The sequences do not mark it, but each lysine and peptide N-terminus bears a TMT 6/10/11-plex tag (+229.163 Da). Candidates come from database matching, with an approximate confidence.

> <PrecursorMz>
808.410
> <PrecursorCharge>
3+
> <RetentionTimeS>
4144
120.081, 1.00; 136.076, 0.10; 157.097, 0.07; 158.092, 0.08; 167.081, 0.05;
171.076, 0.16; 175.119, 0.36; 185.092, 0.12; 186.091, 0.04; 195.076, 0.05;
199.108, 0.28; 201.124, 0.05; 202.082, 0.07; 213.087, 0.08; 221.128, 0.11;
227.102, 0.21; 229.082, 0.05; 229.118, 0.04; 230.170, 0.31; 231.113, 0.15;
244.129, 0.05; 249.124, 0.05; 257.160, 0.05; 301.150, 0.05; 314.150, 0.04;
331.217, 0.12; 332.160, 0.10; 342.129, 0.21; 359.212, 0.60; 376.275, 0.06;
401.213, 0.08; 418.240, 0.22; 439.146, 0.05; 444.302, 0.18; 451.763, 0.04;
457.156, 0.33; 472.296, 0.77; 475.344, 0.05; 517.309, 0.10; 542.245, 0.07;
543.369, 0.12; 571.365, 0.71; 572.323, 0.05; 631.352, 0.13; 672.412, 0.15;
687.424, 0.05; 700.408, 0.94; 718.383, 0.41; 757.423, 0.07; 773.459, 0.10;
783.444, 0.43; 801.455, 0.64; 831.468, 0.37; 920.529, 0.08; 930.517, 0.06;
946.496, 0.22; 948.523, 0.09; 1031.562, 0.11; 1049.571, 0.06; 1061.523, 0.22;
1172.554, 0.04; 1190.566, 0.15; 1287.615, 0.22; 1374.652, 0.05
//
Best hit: EIVETFTSPEDDLSNVSGVR
Posterior probability: 99%
PTMs: only the fixed ones
Chemical formula: C101[13C]4H168N25[15N]O39
Calculated monoisotopic mass: 2422.2067 Da
Cleavages seen: 17 of 19
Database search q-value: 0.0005
Observed mass: 2422.208 Da
Stretches of unproven order: S17-V19
Assigned peaks: 120.081 imm(F), 157.097 int. GV, 158.092 y1-NH3, 167.081 int. SP-H2O, 175.119 y1, 185.092 int. SP, 199.108 int. PE-CO, 201.124 int. LS, 202.082 int. SN, 221.128 int. TF-CO, 227.102 int. PE, 229.118 int. VE, 230.170 cleaved tag, 231.113 int. TF-H2O, 244.129 int. VSG, 249.124 int. TF, 257.160 y2-NH3, 301.150 int. SNV, 331.217 a1, 342.129 int. PED, 359.212 b1, 401.213 y4-NH3, 418.240 y4, 444.302 a2, 457.156 int. PEDD, 472.296 b2, 517.309 y5, 543.369 a3, 571.365 b3, 631.352 y6, 672.412 a4, 700.408 b4, 718.383 y7, 773.459 a5, 783.444 b5-H2O, 801.455 b5, 831.468 y8, 920.529 a6, 930.517 b6-H2O, 946.496 y9, 948.523 b6, 1031.562 b7-H2O, 1049.571 b7, 1061.523 y10, 1172.554 y11-H2O, 1190.566 y11, 1287.615 y12, 1374.652 y13

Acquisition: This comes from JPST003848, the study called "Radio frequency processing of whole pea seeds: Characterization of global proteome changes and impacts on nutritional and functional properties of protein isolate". The biological source of the sample is Lathyrus oleraceus subsp. oleraceus. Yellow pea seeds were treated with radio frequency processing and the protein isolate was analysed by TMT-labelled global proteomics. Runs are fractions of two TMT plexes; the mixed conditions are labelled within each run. Experimental condition: material: seed protein isolate. Protease for the digest: trypsin. Fragmentation: HCD; instrument: Q Exactive.